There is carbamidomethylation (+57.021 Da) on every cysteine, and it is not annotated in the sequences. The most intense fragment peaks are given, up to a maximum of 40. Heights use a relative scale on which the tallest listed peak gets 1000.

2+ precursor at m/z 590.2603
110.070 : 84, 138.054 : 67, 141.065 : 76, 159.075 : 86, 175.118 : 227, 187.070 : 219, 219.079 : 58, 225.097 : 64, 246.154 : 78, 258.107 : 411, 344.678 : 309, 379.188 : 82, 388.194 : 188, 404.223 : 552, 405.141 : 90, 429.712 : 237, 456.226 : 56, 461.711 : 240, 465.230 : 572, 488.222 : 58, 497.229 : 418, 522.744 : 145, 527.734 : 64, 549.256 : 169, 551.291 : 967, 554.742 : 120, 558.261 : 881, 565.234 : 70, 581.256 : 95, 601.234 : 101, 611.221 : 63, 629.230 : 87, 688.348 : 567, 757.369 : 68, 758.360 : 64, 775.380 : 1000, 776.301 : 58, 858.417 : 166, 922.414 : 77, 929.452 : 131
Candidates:
#1 ADAM[Oxidation]SHFGTAR - 99%
PTMs: oxidation on M4
Theoretical neutral mass: 1178.5139 Da
Intensity explained: 95%
Cleavages seen: 9 of 10
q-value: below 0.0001
From protein: Phenylalanine--tRNA ligase beta subunit (pheT, A5FFM8)
Location: 175-185
Residues the ladder does not order: G8-T9
Peaks accounted for: 775.380: y7, 551.291: y5, 558.261: p-CH4SO^2+, 465.230: y9-CH4SO^2+, 688.348: y6, 404.223: y4, 497.229: y9^2+, 258.107: b3, 344.678: y6^2+, 461.711: y8^2+, 429.712: y8-CH4SO^2+, 175.118: y1, 187.070: b2, 388.194: y7^2+, 858.417: y8-CH4SO, 522.744: y10-CH4SO^2+, 929.452: y9-CH4SO, 554.742: y10^2+, 601.234: a6, 581.256: p-H2O^2+, 405.141: b4, 629.230: b6, 159.075: a2, 110.070: imm H, 379.188: y7-H2O^2+, 246.154: y2, 922.414: y8, 565.234: b6-CH4SO, 757.369: y7-H2O, 758.360: y7-NH3, 225.097: int SH, 611.221: b6-H2O, 219.079: int AM[Oxidation], 488.222: y9-H2O^2+, 776.301: b7

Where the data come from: Taxon: Flavobacterium johnsoniae UW101. The sample: strain: UW101; material: soluble fraction; extract: SDS-PAGE gel bands, trypsin digest. Protease used: trypsin. Recorded on Orbitrap Fusion Lumos.